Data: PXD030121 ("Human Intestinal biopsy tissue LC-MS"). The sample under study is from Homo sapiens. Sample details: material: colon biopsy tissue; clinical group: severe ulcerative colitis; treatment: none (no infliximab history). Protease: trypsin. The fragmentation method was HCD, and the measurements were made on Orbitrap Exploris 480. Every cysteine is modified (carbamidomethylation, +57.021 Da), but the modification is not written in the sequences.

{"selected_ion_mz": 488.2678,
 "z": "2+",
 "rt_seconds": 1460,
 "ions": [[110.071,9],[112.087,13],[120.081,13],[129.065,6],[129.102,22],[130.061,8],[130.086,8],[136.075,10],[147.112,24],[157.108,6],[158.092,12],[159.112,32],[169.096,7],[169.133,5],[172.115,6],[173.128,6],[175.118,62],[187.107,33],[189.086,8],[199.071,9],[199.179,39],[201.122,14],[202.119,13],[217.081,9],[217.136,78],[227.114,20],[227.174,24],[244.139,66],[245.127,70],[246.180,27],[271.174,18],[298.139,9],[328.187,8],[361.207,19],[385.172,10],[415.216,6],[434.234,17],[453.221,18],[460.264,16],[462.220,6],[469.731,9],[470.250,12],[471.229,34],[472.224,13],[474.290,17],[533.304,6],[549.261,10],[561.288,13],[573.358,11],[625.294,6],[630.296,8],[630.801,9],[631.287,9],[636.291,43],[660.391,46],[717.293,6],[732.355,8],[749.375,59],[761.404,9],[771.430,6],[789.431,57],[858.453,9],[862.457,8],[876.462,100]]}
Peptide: VSESVIDVK, probability 0.99
Molecular formula: C42H74N10O16; Calculated mass: 974.5284 Da; Cleavages seen: 8 of 8; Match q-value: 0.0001; Neutral mass: 974.521 Da; Residues the ladder does not order: none
Annotation: {"129.102": "y1-H2O", "130.086": "y1-NH3", "147.112": "y1", "159.112": "a2", "169.096": "b2-H2O", "187.107": "b2", "246.180": "y2", "298.139": "b3-H2O", "328.187": "internal-VID", "361.207": "y3", "385.172": "b4-H2O", "415.216": "internal-SVID", "474.290": "y4", "573.358": "y5", "660.391": "y6", "789.431": "y7", "858.453": "y8-H2O", "876.462": "y8"}